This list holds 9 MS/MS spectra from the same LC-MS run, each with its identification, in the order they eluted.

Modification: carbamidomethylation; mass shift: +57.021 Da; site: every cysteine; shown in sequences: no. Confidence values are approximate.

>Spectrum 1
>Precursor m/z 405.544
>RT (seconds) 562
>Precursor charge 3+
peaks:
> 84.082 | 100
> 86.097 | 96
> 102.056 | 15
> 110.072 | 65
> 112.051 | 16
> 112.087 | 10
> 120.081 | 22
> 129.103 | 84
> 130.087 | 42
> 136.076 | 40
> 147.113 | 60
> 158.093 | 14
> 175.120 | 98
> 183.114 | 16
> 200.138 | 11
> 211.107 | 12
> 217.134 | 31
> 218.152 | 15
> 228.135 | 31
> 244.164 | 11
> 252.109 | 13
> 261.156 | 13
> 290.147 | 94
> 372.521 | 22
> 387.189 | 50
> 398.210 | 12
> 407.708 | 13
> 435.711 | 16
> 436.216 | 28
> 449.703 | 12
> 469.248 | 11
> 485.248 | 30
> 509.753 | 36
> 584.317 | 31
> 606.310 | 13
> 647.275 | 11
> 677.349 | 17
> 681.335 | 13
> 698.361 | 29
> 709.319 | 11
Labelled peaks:
* 84.082 = K-NH3 immonium
* 129.103 = y1-H2O+
* 110.072 = H immonium
* 147.113 = y1+
* 130.087 = y1-NH3+
* 509.753 = y9++
* 436.216 = y8++
* 120.081 = F immonium
* 372.521 = y10+++
* 677.349 = y6+
* 218.152 = y2+
* 407.708 = y7++
* 606.310 = y5+
* 200.138 = y2-H2O+
* 469.248 = y4+
Proposed peptide: VPFGHAHNHAK, probability 99%
Monoisotopic mass: 1213.6105 Da; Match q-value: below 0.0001

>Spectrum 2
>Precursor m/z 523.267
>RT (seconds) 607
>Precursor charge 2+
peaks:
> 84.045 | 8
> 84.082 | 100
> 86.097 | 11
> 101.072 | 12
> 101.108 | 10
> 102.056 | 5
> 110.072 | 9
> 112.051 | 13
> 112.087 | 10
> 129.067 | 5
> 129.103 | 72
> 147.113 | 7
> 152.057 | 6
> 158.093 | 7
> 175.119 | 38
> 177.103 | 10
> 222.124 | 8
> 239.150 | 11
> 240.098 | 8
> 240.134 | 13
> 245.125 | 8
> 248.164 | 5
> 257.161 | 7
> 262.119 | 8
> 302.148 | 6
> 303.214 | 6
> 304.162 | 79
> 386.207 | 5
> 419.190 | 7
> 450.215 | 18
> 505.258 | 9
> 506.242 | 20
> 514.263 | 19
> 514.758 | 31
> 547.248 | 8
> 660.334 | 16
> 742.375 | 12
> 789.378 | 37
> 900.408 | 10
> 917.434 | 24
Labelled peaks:
* 84.082 = K-NH3 immonium
* 304.162 = y2+
* 175.119 = y1+
* 789.378 = y6+
* 514.758 = prec-NH3++
* 917.434 = y7+
* 514.263 = prec-H2O++
* 450.215 = y7-H2O++
* 660.334 = y5+
* 240.134 = b2-NH3+
* 101.072 = Q immonium
* 742.375 = b6+
* 239.150 = b2-H2O+
* 86.097 = L/I immonium
* 900.408 = y7-NH3+
* 112.087 = R-NH3 immonium
* 101.108 = a1+
* 84.045 = E-H2O immonium
* 547.248 = y4+
* 257.161 = b2+
* 158.093 = y1-NH3+
* 419.190 = y3+
* 102.056 = E immonium
* 386.207 = b3+
Proposed peptide: KQELQDER, probability 99%
Monoisotopic mass: 1044.5200 Da; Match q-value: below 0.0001

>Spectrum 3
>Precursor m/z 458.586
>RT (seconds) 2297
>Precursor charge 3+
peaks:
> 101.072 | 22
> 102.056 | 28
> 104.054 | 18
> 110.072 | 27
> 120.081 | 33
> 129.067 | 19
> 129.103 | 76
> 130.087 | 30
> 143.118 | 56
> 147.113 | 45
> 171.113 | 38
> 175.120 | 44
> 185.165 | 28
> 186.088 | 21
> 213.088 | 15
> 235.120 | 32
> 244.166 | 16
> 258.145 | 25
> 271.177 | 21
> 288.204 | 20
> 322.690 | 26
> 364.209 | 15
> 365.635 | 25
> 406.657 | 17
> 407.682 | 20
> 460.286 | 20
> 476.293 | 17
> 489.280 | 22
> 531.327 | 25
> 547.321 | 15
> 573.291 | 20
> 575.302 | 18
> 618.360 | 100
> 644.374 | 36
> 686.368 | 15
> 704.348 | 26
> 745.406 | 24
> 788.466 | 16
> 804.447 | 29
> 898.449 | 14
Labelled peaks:
* 129.103 = y1-H2O+
* 147.113 = y1+
* 130.087 = y1-NH3+
* 102.056 = E immonium
* 110.072 = H immonium
* 258.145 = y2-H2O+
* 573.291 = y5+
* 476.293 = b4+
* 686.368 = y6+
* 898.449 = y8+
Proposed peptide: KLPHPDLPAEEK, probability 90%
Monoisotopic mass: 1372.7351 Da; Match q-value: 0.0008

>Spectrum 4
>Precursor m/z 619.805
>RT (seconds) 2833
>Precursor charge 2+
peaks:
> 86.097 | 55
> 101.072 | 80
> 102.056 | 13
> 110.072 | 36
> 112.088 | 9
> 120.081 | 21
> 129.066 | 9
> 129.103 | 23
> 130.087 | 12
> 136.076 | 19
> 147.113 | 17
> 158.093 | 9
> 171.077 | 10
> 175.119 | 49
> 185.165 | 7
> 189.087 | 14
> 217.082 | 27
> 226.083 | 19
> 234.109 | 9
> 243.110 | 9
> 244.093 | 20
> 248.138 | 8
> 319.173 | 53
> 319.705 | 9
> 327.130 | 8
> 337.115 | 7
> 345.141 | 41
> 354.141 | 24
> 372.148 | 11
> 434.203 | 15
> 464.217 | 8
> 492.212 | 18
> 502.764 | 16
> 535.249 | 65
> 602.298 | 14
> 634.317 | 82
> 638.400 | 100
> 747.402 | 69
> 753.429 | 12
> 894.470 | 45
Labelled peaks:
* 634.317 = y6+
* 101.072 = Q immonium
* 747.402 = y7+
* 535.249 = y5+
* 86.097 = L/I immonium
* 319.173 = y3+
* 175.119 = y1+
* 894.470 = y8+
* 345.141 = b3+
* 217.082 = b2+
* 120.081 = F immonium
* 244.093 = internal-DQ
* 492.212 = b4+
* 502.764 = y9-H2O++
* 434.203 = y4+
* 189.087 = a2+
* 112.088 = R-NH3 immonium
* 158.093 = y1-NH3+
* 327.130 = b3-H2O+
* 464.217 = a4+
Proposed peptide: TDQFLVTDSGR, probability 99%
Monoisotopic mass: 1237.5939 Da; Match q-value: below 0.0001

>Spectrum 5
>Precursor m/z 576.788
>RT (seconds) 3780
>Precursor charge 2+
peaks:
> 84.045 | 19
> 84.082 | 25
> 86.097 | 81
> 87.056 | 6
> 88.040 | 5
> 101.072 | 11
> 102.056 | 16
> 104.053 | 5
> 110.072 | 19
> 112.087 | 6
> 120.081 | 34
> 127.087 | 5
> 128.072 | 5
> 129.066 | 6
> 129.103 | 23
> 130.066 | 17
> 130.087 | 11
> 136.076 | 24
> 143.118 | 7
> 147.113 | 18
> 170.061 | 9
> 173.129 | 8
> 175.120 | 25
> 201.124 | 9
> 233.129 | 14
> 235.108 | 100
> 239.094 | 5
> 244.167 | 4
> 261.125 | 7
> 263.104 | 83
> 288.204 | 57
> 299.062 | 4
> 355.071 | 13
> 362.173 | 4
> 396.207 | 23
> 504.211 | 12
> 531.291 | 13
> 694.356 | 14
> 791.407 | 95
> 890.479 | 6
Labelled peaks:
* 235.108 = a2+
* 791.407 = y6+
* 263.104 = b2+
* 86.097 = L/I immonium
* 288.204 = y2+
* 120.081 = F immonium
* 175.120 = y1+
* 136.076 = Y immonium
* 396.207 = y6++
* 84.045 = Q-NH3 immonium
* 694.356 = y5+
* 233.129 = internal-PY-CO
* 531.291 = y4+
* 504.211 = internal-PYQD
* 101.072 = Q immonium
* 261.125 = internal-PY
* 112.087 = R-NH3 immonium
* 890.479 = y7+
* 88.040 = a1+
* 362.173 = b3+
Proposed peptide: DFVPYQDIR, probability 99%
Monoisotopic mass: 1151.5611 Da; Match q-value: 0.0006

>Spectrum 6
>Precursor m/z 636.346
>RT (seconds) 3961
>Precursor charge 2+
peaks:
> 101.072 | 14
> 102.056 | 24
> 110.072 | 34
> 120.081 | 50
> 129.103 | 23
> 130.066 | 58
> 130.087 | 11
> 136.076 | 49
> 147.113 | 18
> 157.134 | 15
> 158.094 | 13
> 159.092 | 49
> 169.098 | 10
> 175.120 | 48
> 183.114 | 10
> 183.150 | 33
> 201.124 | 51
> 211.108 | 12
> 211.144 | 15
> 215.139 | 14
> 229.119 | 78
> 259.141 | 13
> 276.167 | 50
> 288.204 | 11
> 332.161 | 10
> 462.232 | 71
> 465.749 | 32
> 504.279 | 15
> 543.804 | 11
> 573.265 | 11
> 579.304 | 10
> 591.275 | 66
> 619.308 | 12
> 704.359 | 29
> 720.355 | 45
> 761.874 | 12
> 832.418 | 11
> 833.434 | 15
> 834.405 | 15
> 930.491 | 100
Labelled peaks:
* 930.491 = y8+
* 229.119 = b2+
* 201.124 = a2+
* 175.120 = y1+
* 720.355 = y6+
* 465.749 = y8++
* 102.056 = a1+
* 833.434 = y7+
* 504.279 = y4+
* 158.094 = y1-NH3+
* 619.308 = y5+
* 211.108 = b2-H2O+
* 288.204 = y2+
Proposed peptide: EVIPITDSELR, probability 99%
Monoisotopic mass: 1270.6769 Da; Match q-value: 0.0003
Apparently also in the isolation window: YPALHKPENQDIDWGALEGETR (4+), giving y2+ 276.167, b3+ 332.161, y4+ 462.232, y5+ 591.275, y6+ 704.359, y8+ 832.418

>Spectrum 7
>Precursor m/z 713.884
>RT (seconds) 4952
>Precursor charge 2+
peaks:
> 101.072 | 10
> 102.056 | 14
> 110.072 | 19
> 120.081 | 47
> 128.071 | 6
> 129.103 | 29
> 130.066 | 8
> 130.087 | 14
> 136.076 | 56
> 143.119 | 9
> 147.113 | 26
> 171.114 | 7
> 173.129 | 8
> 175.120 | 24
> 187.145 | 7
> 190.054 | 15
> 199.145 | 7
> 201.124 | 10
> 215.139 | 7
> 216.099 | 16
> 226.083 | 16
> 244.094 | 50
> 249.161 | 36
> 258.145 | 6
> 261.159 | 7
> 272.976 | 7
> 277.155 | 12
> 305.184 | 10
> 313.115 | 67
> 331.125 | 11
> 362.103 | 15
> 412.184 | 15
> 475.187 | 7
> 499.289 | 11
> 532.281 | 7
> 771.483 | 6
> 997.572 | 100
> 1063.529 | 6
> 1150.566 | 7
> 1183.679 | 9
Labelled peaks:
* 997.572 = y9+
* 313.115 = b3-H2O+
* 244.094 = b2+
* 175.120 = y1+
* 216.099 = a2+
* 226.083 = b2-H2O+
* 412.184 = b4-H2O+
* 102.056 = E immonium
* 499.289 = y9++
* 331.125 = b3+
* 1183.679 = y11+
* 771.483 = y7+
Proposed peptide: NESVPEVEALLAR, probability 90%
Monoisotopic mass: 1425.7464 Da; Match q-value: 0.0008

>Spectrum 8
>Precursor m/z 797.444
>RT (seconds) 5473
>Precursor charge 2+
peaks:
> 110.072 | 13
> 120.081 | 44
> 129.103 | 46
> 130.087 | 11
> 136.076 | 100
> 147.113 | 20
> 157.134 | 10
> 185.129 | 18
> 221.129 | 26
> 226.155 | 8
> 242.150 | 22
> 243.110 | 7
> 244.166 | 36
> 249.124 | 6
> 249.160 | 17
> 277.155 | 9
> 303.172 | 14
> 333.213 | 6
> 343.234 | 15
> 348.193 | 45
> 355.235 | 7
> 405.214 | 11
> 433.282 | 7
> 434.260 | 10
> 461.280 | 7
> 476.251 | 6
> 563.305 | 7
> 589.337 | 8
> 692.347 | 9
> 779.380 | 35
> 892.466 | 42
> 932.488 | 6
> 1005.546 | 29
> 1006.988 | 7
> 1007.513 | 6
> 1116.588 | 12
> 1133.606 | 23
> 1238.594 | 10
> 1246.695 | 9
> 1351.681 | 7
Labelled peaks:
* 136.076 = Y immonium
* 129.103 = y1-H2O+
* 348.193 = b3+
* 892.466 = y8+
* 779.380 = y7+
* 1005.546 = y9+
* 1133.606 = y10+
* 242.150 = internal-LQ
* 147.113 = y1+
* 185.129 = b2+
* 249.160 = internal-YL-CO
* 1116.588 = y10-NH3+
* 405.214 = internal-YLQ
* 130.087 = y1-NH3+
* 157.134 = a2+
* 434.260 = y4+
* 1246.695 = y11+
* 277.155 = internal-YL
* 692.347 = y6+
* 589.337 = b5+
* 563.305 = y5+
* 433.282 = a4+
* 461.280 = b4+
* 355.235 = internal-LQI
* 476.251 = internal-AYLQ
* 333.213 = y3+
Proposed peptide: LAYLQILSEETSVK, probability 99%
Monoisotopic mass: 1592.8661 Da; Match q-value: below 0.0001

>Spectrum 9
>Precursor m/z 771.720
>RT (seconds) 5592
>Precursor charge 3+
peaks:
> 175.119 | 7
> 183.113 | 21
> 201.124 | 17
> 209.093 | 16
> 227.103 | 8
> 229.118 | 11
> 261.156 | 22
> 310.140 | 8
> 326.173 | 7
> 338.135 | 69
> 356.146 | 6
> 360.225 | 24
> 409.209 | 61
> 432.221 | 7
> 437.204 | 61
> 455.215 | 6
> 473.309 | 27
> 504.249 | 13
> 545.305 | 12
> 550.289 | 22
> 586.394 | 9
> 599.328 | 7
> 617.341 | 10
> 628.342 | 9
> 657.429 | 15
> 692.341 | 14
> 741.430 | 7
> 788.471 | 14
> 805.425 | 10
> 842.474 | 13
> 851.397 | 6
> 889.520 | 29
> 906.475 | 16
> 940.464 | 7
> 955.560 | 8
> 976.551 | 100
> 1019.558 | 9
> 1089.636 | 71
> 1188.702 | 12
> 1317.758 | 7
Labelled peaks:
* 906.475 = y7+
* 692.341 = y5+
* 842.474 = y7-CH4SO+
* 545.305 = y4+
* 805.425 = y6+
* 628.342 = y5-CH4SO+
* 1019.558 = y8+
* 955.560 = y8-CH4SO+
* 741.430 = y6-CH4SO+
* 175.119 = y1+
* 432.221 = y3+
Proposed peptide: GPFTYISPSNTELTLM[+15.9949]IQER, probability 90%
Monoisotopic mass: 2312.1358 Da; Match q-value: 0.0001

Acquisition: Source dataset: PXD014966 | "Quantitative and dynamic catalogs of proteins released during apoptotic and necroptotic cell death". Sample from Homo sapiens. Sample conditions: time: 3 h; method: label-free. Protease for the digest: trypsin. Fragmented by HCD.